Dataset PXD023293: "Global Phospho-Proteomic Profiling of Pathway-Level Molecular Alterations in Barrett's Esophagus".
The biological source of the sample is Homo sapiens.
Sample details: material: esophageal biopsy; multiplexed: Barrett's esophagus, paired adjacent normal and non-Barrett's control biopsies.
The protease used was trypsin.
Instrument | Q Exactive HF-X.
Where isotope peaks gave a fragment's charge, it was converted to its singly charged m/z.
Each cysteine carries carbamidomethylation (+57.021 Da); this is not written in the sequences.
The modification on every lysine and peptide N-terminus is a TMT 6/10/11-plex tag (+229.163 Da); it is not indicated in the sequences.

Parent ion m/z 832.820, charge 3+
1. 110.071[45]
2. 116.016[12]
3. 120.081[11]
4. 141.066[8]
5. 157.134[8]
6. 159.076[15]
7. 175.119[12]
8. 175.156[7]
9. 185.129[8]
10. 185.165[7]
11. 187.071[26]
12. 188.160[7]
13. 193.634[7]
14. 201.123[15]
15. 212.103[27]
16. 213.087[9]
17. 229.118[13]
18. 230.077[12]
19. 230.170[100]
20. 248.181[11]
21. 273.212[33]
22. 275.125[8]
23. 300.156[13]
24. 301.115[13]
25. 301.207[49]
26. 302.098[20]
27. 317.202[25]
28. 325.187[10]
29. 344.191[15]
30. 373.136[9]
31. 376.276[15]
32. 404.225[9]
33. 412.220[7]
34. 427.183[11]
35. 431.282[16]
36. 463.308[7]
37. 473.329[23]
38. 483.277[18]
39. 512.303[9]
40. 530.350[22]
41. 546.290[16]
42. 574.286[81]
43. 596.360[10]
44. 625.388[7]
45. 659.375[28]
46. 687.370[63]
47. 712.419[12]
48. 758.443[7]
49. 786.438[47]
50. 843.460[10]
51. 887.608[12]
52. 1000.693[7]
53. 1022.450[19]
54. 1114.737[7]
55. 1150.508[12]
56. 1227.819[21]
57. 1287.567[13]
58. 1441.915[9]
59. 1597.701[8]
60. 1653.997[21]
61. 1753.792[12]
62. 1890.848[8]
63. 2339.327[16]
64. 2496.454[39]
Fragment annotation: tag ion = 230.170, a1 = 273.212, b1 = 301.207, internal-PNI = 325.187, y1 = 376.276, internal-PNIS = 412.220, internal-PDVD = 427.183, y2 = 473.329, b3 = 512.303, y3 = 530.350, b4 = 625.388, b5 = 712.419, b6 = 843.460, y4 = 887.608, y5 = 1000.693, y6 = 1114.737, y7 = 1227.819, y9 = 1441.915, y11 = 1653.997, precursor = 2496.454
Likeliest peptide: APNISMPDVDLNLKGPK (prob. 99%)
Modified residues: only the fixed ones | Elemental formula: C103[13C]12H193N24[15N]3O31S | Share of listed intensity explained: 36%